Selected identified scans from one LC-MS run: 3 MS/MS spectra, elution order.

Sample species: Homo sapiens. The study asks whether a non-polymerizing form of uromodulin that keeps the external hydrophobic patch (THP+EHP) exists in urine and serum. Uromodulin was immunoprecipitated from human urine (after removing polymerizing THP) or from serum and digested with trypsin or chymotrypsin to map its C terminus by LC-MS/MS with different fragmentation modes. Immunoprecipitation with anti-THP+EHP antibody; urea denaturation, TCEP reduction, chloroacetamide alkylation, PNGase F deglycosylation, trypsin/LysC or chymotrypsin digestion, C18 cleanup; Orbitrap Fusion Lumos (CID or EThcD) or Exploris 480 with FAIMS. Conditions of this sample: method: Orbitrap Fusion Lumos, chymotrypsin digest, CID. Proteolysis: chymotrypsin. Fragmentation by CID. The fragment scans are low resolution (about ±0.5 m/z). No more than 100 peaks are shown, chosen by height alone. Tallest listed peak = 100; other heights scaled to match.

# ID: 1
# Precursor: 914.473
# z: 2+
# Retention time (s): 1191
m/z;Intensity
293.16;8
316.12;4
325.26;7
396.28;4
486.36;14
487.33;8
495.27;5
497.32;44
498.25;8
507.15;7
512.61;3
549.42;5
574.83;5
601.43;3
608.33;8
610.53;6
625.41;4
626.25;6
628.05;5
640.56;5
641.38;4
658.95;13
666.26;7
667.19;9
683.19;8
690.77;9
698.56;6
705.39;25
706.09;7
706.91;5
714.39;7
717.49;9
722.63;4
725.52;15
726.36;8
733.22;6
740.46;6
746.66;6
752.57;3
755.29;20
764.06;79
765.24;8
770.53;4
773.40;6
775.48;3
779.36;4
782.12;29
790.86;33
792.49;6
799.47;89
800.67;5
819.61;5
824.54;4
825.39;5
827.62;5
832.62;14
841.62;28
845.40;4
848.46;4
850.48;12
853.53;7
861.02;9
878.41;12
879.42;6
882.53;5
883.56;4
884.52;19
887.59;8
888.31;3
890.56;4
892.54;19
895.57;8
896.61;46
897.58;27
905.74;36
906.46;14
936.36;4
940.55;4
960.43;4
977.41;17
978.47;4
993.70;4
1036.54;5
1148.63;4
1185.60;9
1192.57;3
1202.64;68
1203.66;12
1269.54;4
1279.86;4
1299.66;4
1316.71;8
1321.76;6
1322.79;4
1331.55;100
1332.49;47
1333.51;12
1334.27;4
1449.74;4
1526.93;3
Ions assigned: y4 507.15, y6 792.49, y7 906.46, y8 977.41, y10 1202.64, y11 1316.71, y11²⁺ 658.95, y13 1526.93, y13²⁺ 764.06, y14²⁺ 799.47, b6 626.25, b10 1036.54, b11 1192.57, b12 1321.76, b13 1449.74, b13²⁺ 725.52, b15²⁺ 841.62, y6-NH3 775.48, y8-NH3 960.43, y10-NH3 1185.60, y11-NH3 1299.66, b6-H2O 608.33, b7-H2O 705.39, parent-H2O²⁺ 905.74, y8 M+1 978.47, y10 M+1 1203.66, b12 M+1 1322.79
ID: TEAPLNPKANREKMTQ
Posterior probability: 99%
Calculated mass: 1826.9309 Da | Backbone bonds with an ion: 11 of 15

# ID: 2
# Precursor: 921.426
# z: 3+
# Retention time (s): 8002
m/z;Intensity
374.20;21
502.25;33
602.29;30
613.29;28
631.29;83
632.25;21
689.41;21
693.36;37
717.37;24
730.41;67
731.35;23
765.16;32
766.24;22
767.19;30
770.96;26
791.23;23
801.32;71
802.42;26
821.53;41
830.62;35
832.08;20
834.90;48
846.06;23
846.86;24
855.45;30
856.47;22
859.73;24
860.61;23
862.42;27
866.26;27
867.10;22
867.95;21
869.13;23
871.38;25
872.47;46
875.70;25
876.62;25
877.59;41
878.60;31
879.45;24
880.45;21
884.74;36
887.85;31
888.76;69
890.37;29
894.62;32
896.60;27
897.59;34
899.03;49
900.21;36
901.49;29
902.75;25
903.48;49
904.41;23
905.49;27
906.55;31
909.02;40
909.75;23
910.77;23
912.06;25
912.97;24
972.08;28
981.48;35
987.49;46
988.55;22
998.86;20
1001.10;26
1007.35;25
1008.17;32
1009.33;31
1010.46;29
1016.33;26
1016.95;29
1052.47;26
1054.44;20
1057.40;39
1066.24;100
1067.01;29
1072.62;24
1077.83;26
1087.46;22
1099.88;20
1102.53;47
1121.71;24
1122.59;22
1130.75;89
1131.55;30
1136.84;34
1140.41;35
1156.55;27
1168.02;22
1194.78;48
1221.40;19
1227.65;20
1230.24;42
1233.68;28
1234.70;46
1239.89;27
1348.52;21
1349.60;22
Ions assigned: y3 374.20, y4 502.25, y5 631.29, y6 730.41, y7 801.32, y8 987.49, y9 1102.53, y10 1233.68, y11 1348.52, b12 1227.65, b15²⁺ 765.16, b16²⁺ 830.62, b17²⁺ 887.85, b19²⁺ 1016.95, b20²⁺ 1066.24, b21²⁺ 1130.75, b22²⁺ 1194.78, b23²⁺ 1230.24, y5-H2O 613.29, b18-H2O²⁺ 972.08, b21-H2O²⁺ 1121.71, y22³⁺ or b16-H2O²⁺ 821.53, y5 M+1 632.25, y6 M+1 731.35, y7 M+1 802.42, y8 M+1 988.55, y11 M+1 1349.60
ID: ELGGKSPNIIMSDADMDWAVEQAHF at M+1
Posterior probability: 99%
Calculated mass: 2760.2524 Da | Backbone bonds with an ion: 11 of 24

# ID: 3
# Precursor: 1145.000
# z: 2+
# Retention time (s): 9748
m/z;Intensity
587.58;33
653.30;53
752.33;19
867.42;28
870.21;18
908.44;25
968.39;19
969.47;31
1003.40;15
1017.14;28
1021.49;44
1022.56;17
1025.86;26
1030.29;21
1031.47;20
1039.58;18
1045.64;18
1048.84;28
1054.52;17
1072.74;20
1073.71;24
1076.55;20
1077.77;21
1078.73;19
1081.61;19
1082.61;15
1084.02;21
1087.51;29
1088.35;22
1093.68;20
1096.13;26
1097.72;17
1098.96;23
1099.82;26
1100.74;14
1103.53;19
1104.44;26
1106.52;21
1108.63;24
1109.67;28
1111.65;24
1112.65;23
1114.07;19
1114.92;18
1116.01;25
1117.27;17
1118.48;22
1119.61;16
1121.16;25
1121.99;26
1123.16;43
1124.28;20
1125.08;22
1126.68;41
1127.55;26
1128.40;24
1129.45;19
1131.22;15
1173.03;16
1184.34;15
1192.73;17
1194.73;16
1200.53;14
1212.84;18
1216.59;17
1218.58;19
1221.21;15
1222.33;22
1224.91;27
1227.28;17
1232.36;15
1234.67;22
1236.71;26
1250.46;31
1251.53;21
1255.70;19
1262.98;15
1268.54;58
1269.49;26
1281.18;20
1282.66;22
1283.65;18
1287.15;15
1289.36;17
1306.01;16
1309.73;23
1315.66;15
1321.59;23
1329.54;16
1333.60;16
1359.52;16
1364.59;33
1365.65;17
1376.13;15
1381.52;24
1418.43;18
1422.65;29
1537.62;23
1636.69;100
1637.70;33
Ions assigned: y6 653.30, y7 752.33, y8 867.42, y9 968.39, y10 1039.58, y12 1268.54, b9 908.44, b10 1021.49, b12 1250.46, b13 1321.59, b14 1422.65, b15 1537.62, b16 1636.69, y13-NH3 1364.59, b10-H2O 1003.40, b11-NH3 1118.48, b10 M+1 1022.56, b11-NH3 M+1 1119.61, y12 M+1 1269.49, y13-NH3 M+1 1365.65, b16 M+1 1637.70
ID: ASAVDAMDFINDATDVN(deam)DALGY
Posterior probability: 85%
Calculated mass: 2287.9791 Da | Backbone bonds with an ion: 7 of 21